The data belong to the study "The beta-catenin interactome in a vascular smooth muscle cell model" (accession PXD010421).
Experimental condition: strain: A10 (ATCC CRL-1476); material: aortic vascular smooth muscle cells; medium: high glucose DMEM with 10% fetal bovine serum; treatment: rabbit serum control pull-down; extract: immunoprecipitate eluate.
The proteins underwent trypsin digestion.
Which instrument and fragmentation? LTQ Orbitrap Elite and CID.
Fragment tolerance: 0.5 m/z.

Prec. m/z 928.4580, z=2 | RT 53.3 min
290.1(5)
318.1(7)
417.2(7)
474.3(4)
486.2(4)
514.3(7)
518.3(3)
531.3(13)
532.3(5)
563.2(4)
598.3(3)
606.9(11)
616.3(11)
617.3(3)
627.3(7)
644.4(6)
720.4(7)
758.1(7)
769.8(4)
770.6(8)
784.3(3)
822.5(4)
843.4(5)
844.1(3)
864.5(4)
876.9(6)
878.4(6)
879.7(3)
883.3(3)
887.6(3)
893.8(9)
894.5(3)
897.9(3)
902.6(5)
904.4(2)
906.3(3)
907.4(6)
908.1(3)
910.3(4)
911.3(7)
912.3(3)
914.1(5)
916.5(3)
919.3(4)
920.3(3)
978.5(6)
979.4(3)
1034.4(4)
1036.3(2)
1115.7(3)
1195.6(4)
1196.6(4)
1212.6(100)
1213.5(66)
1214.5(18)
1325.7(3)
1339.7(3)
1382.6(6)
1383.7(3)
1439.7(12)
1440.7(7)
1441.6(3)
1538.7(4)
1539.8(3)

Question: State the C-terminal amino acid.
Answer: R = arginine.

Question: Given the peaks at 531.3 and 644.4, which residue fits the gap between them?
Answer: The step is 113.1; leucine or isoleucine (L/I) has residue mass 113.1 and matches it.

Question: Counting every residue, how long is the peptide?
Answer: The peptide is 16 residues long.

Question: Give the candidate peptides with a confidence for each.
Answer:
1) (+57.02)-IFVGGIPHNC(+57.02)GETELR (0.85)

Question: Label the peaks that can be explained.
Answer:
mz,ion
1212.6,y10
1213.5,y10 13C
531.3,b5
1439.7,y13 or b13
606.9,y10++
616.3,a6
318.1,b2
644.4,b6
978.5,y8
1382.6,y12
878.4,b8
290.1,a2
843.4,y15++
532.3,b5 13C
1538.7,y14
864.5,y7
474.3,b4
518.3,y4
979.4,y8 13C
1539.8,y14 13C
1325.7,y11
1383.7,y12 13C

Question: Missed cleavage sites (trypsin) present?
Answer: There are none.

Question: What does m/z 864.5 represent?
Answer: The signal at m/z 864.5 is annotated y7: the last 7 residues (CGETELR), charge 1+.